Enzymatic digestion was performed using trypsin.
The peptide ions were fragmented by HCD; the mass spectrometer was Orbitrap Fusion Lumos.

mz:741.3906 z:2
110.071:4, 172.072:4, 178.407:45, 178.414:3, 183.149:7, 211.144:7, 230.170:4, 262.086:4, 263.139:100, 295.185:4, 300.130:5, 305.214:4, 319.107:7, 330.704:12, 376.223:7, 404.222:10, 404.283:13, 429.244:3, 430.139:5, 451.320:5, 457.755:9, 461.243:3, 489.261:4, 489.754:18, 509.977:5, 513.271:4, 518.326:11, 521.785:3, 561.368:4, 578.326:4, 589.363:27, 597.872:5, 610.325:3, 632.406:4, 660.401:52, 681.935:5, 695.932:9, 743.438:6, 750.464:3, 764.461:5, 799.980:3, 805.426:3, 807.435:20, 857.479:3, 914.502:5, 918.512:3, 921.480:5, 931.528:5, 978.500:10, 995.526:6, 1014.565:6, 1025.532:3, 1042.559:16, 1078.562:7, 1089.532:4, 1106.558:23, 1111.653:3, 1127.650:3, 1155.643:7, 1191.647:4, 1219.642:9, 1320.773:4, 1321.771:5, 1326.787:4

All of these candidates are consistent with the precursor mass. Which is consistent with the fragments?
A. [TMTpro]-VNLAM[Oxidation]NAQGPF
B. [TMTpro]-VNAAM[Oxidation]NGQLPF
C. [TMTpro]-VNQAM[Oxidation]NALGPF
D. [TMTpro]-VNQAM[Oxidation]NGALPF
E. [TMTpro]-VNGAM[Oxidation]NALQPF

B
Match counts for b and y ions: 4 for A, 11 for B, 5 for C, 7 for D and 5 for E.

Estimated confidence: 99%
Fragment annotation:
ion	m/z
y2	263.139
b4	660.401
b3	589.363
b8	1106.558
b5	807.435
b8-CH4SO	1042.559
b1	404.283
b2	518.326
b7	978.500
b9	1219.642
b9-CH4SO	1155.643
y3	376.223
a8	1078.562
internal LP	211.144
internal LP-CO	183.149
internal M[Oxidation]NG	319.107
b5-CH4SO	743.438
b7-CH4SO	914.502
b6	921.480
internal NGQ	300.130
internal M[Oxidation]N	262.086
a9	1191.647
a4	632.406
internal NG	172.072
a3	561.368
b8-NH3	1089.532
cleaved tag	305.214
b6-CH4SO	857.479